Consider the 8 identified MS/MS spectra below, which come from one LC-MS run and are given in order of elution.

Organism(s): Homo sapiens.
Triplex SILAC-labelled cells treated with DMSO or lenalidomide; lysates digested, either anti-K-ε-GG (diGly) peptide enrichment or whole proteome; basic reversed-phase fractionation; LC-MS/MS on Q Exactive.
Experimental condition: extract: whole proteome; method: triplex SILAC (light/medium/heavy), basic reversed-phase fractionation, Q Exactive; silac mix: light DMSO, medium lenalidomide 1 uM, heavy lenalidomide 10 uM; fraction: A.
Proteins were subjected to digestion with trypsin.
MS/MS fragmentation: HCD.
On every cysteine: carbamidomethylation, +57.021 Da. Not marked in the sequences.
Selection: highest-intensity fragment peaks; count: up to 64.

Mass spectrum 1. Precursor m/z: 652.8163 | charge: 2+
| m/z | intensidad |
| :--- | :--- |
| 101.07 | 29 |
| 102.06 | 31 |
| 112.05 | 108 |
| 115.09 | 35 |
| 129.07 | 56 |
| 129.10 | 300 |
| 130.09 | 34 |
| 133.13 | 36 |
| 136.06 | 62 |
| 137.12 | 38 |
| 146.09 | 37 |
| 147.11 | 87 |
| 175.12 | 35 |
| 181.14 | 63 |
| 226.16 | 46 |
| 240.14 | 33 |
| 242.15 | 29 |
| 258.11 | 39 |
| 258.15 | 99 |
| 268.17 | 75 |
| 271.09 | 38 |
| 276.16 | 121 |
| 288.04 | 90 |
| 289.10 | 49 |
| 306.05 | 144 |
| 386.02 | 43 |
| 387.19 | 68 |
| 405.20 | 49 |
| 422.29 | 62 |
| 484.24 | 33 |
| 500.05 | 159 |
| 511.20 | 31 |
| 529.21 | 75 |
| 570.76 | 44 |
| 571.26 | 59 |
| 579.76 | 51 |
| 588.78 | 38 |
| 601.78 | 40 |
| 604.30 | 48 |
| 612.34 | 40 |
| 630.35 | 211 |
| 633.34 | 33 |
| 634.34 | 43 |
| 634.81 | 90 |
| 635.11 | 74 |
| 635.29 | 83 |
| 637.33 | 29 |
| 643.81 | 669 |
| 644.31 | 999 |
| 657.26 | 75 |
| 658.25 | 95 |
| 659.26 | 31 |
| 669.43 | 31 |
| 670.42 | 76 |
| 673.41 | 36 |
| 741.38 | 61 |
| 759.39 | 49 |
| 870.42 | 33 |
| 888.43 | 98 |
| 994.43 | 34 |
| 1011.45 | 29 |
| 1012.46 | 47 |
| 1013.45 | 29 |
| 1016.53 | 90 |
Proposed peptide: QCKEEPKEEK (firm, 99%)
Theoretical neutral mass: 1303.6078 Da
Matched intensity: 63%
Neutral mass: 1303.618 Da
Annotation: 644.31 precursor-NH3²⁺, 643.81 precursor-H2O²⁺, 129.10 y1-H2O, 630.35 y5, 276.16 y2, 258.15 y2-H2O, 888.43 y7, 1016.53 y8, 147.11 y1, 529.21 b4-NH3, 387.19 y3-H2O, 741.38 y6-H2O, 571.26 b9-H2O²⁺ M+1, 579.76 b9²⁺, 289.10 b2, 759.39 y6, 405.20 y3, 226.16 int. PK, 570.76 b9-H2O²⁺, 612.34 y5-H2O, 588.78 y9²⁺, 271.09 b2-H2O, 130.09 y1-NH3, 484.24 int. KEEP, 870.42 y7-H2O, 102.06 imm(E), 101.07 a1

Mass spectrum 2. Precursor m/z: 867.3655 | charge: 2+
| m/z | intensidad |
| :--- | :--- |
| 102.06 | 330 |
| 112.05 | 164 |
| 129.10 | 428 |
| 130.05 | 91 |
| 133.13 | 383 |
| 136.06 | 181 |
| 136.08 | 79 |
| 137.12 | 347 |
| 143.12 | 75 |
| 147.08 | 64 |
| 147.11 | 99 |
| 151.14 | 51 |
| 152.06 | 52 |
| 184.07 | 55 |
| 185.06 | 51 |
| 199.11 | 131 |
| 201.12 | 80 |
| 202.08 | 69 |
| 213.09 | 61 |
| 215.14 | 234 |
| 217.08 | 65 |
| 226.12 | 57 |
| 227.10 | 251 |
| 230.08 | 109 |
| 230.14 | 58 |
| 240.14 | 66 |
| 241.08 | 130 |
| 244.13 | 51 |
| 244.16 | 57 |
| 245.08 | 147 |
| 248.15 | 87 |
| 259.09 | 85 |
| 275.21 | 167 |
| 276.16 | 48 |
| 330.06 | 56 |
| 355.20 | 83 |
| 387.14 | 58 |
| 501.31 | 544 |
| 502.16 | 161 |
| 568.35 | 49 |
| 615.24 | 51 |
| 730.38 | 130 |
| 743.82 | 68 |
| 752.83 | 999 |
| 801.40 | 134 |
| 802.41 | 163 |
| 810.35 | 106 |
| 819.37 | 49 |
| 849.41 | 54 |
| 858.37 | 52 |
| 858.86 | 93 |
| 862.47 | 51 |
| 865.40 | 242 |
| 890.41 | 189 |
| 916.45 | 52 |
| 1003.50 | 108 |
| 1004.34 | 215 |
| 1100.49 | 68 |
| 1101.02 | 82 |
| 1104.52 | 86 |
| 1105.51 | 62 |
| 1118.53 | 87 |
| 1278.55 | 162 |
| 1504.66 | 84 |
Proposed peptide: NDPECDLCGGDPEKK (firm, 99%)
Theoretical neutral mass: 1732.7033 Da
Matched intensity: 48%
Neutral mass: 1732.716 Da
Annotation: 752.83 y13²⁺, 501.31 y4, 129.10 y1-H2O, 102.06 imm(E), 890.41 y8, 275.21 y2, 1278.55 y11, 502.16 int. DPEC, 730.38 y7, 230.08 b2, 1003.50 y9, 810.35 y14²⁺, 147.11 y1, 858.86 precursor-NH3²⁺, 1118.53 y10, 1504.66 y13, 355.20 int. PEK, 202.08 a2, 743.82 y13-H2O²⁺, 387.14 int. PEC, 858.37 precursor-H2O²⁺, 615.24 int. PECDL

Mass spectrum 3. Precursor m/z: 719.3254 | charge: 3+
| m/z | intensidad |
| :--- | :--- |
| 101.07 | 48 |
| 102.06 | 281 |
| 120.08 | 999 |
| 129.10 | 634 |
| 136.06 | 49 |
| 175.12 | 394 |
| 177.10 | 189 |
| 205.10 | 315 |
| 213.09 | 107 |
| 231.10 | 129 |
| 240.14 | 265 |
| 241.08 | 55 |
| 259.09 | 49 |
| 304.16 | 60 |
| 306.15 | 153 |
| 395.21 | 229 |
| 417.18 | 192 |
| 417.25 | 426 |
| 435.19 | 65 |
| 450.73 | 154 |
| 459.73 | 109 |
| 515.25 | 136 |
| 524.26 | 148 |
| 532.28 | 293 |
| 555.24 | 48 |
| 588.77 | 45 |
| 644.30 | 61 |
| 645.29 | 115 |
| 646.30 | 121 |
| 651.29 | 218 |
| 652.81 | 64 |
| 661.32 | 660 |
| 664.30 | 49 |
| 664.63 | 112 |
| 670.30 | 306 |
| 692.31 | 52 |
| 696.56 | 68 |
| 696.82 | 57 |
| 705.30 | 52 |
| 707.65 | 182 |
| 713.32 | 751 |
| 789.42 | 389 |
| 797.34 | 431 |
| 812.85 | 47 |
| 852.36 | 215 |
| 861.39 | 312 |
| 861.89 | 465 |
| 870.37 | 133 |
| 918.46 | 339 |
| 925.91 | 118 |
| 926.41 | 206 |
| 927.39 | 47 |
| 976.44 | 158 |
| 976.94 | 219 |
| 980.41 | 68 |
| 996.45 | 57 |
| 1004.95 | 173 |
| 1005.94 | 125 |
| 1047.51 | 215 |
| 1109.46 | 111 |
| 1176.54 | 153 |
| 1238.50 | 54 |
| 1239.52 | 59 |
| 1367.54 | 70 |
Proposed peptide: FGTEKCEQEEEKEDLER (firm, 99%)
Theoretical neutral mass: 2154.9375 Da
Matched intensity: 85%
Neutral mass: 2154.954 Da
Annotation: 120.08 imm(F), 713.32 precursor-H2O³⁺, 661.32 y5, 861.89 y13²⁺ M+1, 797.34 y12²⁺, 417.25 y3, 175.12 y1, 789.42 y6, 918.46 y7, 205.10 b2, 861.39 y13²⁺, 670.30 y16³⁺, 532.28 y4, 102.06 imm(E), 395.21 y6²⁺, 976.94 y15²⁺ M+1, 651.29 y15³⁺, 1047.51 y8, 852.36 b7, 926.41 y14²⁺ M+1, 417.18 b4-H2O, 177.10 a2, 1004.95 y16²⁺, 976.44 y15²⁺, 450.73 y7-H2O²⁺, 306.15 b3, 1176.54 y9, 524.26 y8²⁺, 515.25 y4-NH3, 870.37 b14²⁺, 231.10 int. TE, 925.91 y14²⁺, 1109.46 b9, 459.73 y7²⁺, 213.09 int. TE-H2O, 1367.54 b11, 980.41 b8, 435.19 b4, 652.81 y10²⁺, 644.30 y5-NH3, 304.16 y2, 1239.52 b10 M+1, 996.45 y16-NH3²⁺, 241.08 int. EE-H2O, 1238.50 b10, 705.30 b6-H2O, 259.09 int. EE, 101.07 imm(Q), 555.24 b9²⁺, 812.85 b13²⁺, 588.77 y9²⁺

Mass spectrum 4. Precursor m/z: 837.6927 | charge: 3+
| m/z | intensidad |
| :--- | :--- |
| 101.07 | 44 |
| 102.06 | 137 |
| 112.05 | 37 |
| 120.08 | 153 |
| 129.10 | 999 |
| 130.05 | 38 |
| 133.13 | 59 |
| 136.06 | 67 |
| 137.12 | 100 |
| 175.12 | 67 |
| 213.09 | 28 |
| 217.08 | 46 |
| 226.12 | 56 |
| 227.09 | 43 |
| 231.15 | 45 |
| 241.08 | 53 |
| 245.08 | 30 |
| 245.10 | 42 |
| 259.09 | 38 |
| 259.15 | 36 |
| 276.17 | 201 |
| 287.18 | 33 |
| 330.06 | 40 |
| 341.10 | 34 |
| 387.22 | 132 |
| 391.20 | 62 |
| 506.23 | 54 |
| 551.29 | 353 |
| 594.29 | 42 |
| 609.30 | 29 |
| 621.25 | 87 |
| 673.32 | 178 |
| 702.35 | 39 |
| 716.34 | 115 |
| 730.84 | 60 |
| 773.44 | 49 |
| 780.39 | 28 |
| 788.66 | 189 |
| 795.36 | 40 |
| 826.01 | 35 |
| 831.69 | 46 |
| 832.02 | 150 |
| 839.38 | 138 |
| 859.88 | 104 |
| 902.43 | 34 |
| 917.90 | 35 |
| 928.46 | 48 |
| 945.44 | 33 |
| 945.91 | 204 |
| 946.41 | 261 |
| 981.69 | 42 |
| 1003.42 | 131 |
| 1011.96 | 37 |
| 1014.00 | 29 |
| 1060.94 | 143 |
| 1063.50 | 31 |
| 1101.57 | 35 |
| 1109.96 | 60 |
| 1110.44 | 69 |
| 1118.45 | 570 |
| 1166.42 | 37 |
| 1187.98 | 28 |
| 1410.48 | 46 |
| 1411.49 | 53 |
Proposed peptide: FKDDDGDEEDEN[Deamidated]GVGDAELRER (firm, 99%)
Theoretical neutral mass: 2510.0317 Da
Matched intensity: 61%
Neutral mass: 2510.056 Da
Annotation: 1118.45 y20²⁺, 551.29 y10²⁺, 946.41 y17²⁺ M+1, 945.91 y17²⁺, 276.17 b2, 788.66 y21³⁺, 673.32 y12²⁺, 120.08 imm(F), 832.02 precursor-NH3³⁺, 1060.94 y19²⁺, 102.06 imm(E), 387.22 y6²⁺, 1003.42 y18²⁺, 859.88 y15²⁺, 621.25 b5, 175.12 y1, 391.20 b3, 730.84 y13²⁺, 506.23 b4, 1411.49 b12 M+1, 241.08 int. EE-H2O, 773.44 y6, 928.46 y8-NH3, 217.08 int. DE-CO, 831.69 precursor-H2O³⁺, 1410.48 b12, 795.36 y14²⁺, 259.09 int. EE, 1166.42 b10, 259.15 b2-NH3, 1101.57 y10, 287.18 y4²⁺, 245.08 int. DE

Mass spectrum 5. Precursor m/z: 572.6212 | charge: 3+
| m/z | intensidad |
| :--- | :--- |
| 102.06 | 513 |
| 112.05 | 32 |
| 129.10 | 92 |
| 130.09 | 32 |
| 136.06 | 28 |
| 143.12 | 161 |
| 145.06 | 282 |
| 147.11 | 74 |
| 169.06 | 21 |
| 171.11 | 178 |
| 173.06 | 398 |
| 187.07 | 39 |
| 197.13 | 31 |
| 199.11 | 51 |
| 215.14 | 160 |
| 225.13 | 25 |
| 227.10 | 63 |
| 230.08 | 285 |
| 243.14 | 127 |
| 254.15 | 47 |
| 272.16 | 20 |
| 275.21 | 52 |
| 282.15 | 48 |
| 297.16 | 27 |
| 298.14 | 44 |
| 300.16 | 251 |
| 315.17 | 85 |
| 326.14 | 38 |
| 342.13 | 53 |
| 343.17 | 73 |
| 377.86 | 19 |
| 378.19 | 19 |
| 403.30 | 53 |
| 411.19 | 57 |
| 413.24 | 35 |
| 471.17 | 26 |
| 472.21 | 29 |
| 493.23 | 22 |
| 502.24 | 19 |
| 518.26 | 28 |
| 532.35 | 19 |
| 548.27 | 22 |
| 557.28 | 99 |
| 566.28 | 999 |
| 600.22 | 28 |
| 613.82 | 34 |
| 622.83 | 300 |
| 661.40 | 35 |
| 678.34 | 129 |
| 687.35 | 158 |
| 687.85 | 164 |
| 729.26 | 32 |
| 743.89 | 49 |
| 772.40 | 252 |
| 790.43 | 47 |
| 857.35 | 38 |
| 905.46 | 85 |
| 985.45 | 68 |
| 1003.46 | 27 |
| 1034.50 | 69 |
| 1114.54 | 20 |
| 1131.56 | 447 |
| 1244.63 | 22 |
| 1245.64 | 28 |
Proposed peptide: [Carbamyl]-EGLELPEDEEEKKK (firm, 99%)
Theoretical neutral mass: 1714.8261 Da
Matched intensity: 89%
Neutral mass: 1714.842 Da
Annotation: 566.28 y9²⁺, 102.06 imm(E), 1131.56 y9, 173.06 b1, 622.83 y10²⁺, 230.08 b2, 145.06 a1, 772.40 y13²⁺, 300.16 int. GLE, 171.11 int. GL, 687.85 y11²⁺ M+1, 143.12 int. GL-CO, 215.14 int. LE-CO, 687.35 y11²⁺, 678.34 y11-H2O²⁺, 243.14 int. LE, 557.28 y9-H2O²⁺, 129.10 y1-H2O, 315.17 a3, 905.46 y7, 147.11 y1, 343.17 b3, 1034.50 y8, 227.10 int. PE, 403.30 y3, 342.13 int. PED, 275.21 y2, 199.11 int. PE-CO, 743.89 y12²⁺, 282.15 int. GLE-H2O, 790.43 y6, 661.40 y5, 413.24 int. GLEL, 613.82 y10-H2O²⁺, 130.09 y1-NH3, 729.26 int. PEDEEE, 472.21 b4, 600.22 int. PEDEE, 471.17 int. PEDE, 225.13 int. LE-H2O, 532.35 y4

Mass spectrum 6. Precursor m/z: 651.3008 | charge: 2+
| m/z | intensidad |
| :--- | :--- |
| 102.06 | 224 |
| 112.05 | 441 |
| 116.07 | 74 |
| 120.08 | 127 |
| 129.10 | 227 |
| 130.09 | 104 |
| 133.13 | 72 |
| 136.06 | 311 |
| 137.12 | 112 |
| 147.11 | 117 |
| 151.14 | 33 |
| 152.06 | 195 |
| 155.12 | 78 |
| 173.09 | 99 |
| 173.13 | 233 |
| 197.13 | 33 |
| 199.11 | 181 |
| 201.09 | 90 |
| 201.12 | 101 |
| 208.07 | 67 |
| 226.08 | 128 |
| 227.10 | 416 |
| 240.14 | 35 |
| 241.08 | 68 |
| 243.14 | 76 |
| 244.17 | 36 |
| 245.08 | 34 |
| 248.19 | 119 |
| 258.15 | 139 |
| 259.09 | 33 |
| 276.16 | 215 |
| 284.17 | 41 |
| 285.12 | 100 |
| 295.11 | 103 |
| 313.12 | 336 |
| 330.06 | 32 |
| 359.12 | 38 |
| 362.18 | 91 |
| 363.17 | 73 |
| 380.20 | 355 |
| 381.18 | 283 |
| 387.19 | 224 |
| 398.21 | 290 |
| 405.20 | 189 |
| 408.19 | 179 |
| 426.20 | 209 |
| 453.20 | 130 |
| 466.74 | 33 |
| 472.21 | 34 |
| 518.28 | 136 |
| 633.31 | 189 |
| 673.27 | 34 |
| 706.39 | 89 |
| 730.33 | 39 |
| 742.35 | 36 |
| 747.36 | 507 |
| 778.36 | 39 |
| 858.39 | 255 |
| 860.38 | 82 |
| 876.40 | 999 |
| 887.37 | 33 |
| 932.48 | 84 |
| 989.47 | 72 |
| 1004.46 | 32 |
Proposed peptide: [Gln->pyro-Glu]-QNSIENDIEEK (firm, 99%)
Theoretical neutral mass: 1300.5783 Da
Matched intensity: 59%
Neutral mass: 1300.587 Da
Annotation: 876.40 y7, 747.36 y6, 313.12 b3, 398.21 a4, 858.39 y7-H2O, 173.13 int. SI-CO, 129.10 y1-H2O, 387.19 y3-H2O, 102.06 imm(E), 276.16 y2, 426.20 b4, 405.20 y3, 633.31 y5, 408.19 b4-H2O, 258.15 y2-H2O, 518.28 y4, 226.08 b2, 147.11 y1, 130.09 y1-NH3, 295.11 b3-H2O, 201.12 int. SI, 285.12 a3, 243.14 int. IE, 989.47 y8, 241.08 int. EE-H2O, 208.07 b2-H2O, 730.33 y6-NH3, 359.12 int. END, 472.21 int. IEND, 259.09 int. EE

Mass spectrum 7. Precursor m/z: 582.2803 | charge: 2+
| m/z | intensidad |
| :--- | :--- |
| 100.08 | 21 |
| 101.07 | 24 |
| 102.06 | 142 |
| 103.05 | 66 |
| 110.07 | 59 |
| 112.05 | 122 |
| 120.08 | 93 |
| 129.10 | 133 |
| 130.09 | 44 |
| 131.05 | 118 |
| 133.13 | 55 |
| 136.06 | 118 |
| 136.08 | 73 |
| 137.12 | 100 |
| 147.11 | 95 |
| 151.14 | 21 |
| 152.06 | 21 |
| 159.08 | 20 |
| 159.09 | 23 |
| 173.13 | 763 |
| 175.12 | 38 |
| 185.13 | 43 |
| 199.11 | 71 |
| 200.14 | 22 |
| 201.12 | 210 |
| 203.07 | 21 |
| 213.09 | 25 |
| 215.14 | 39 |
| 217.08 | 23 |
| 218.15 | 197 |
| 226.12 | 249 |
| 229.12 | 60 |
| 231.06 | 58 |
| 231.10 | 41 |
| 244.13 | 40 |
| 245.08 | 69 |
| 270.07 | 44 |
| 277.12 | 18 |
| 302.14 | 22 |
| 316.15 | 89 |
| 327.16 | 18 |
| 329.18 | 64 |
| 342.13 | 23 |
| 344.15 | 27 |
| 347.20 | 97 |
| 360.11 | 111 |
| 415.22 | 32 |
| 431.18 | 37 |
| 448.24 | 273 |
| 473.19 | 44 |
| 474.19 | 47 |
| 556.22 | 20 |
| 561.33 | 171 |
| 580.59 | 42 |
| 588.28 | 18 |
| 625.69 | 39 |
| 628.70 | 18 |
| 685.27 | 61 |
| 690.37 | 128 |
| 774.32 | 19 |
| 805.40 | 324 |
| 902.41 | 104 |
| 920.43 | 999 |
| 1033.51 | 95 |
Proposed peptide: [Carbamyl]-SIDDEITEAK (firm, 99%)
Theoretical neutral mass: 1162.5354 Da
Matched intensity: 66%
Neutral mass: 1162.546 Da
Annotation: 920.43 y8, 805.40 y7, 448.24 y4, 226.12 b2-H2O, 201.12 y2-NH3, 218.15 y2, 561.33 y5, 102.06 imm(E), 129.10 y1-H2O, 690.37 y6, 131.05 b1, 360.11 int. DDE, 902.41 y8-H2O, 347.20 y3, 147.11 y1, 1033.51 y9, 245.08 int. DE, 103.05 a1, 329.18 y3-H2O, 229.12 int. ID, 231.06 int. DD, 474.19 b4, 473.19 int. IDDE, 130.09 y1-NH3, 231.10 int. TE, 244.13 b2, 215.14 int. IT, 415.22 int. ITEA, 344.15 int. IDD, 213.09 int. TE-H2O, 217.08 int. DE-CO, 200.14 y2-H2O, 302.14 int. TEA, 203.07 int. DD-CO

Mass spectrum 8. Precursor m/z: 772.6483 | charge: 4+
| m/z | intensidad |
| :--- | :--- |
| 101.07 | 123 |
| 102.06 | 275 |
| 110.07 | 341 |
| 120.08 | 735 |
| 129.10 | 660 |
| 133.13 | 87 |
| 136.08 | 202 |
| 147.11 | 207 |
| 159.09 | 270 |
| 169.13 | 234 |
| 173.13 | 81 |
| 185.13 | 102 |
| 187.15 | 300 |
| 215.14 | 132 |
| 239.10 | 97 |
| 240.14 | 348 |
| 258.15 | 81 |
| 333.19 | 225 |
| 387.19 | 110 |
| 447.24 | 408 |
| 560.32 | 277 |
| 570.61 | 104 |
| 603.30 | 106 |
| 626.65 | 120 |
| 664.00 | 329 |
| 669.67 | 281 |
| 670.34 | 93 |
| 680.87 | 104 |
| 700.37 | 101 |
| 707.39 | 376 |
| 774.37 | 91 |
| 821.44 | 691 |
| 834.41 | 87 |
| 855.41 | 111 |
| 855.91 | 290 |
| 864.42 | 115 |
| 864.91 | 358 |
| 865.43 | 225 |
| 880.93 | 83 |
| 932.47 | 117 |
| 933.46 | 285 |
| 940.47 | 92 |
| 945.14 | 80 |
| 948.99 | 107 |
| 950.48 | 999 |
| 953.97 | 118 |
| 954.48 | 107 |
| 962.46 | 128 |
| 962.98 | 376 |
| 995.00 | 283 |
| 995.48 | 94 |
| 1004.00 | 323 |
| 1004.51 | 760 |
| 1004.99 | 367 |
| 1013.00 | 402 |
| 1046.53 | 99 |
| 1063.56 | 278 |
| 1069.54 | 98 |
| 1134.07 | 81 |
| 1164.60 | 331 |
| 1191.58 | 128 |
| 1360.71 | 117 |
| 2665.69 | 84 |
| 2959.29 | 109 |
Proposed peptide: EKEAEEAEKQLFHGTPVTIENFLNWK (good, 90%)
Theoretical neutral mass: 3086.5349 Da
Matched intensity: 63%
Neutral mass: 3086.564 Da
Annotation: 950.48 y7, 120.08 imm(F), 821.44 y6, 129.10 y1-H2O, 447.24 y3, 1013.00 b18²⁺, 707.39 y5, 240.14 b2-H2O, 110.07 imm(H), 1164.60 y9, 1004.00 b18-H2O²⁺, 187.15 int. TI-CO, 855.91 b15-NH3²⁺, 933.46 y7-NH3, 1063.56 y8, 560.32 y4, 102.06 a1, 159.09 imm(W), 333.19 y2, 147.11 y1, 215.14 int. TI, 101.07 imm(Q), 953.97 b17-NH3²⁺, 1360.71 y11, 932.47 y7-H2O, 864.42 b15²⁺, 855.41 b15-H2O²⁺, 387.19 b3, 680.87 y11²⁺, 1046.53 y8-NH3, 1069.54 b19²⁺, 1134.07 b20²⁺, 258.15 b2